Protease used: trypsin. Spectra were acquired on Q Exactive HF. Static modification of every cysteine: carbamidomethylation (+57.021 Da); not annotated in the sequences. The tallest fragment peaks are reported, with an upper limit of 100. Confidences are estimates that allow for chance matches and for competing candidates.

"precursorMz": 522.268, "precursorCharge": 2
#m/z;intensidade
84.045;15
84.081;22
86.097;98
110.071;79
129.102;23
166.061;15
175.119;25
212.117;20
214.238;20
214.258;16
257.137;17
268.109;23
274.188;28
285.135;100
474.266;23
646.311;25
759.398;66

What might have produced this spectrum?
FHLGDAEVR
P(correct): 0.99
Other contenders: none found

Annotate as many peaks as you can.
y1: 175.119
y2: 274.188
y4: 474.266
y6: 646.311
y7: 759.398
b2: 285.135
a2: 257.137
E-H2O immonium: 84.045
L/I immonium: 86.097
H immonium: 110.071

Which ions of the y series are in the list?
y1, y2, y4, y6 and y7.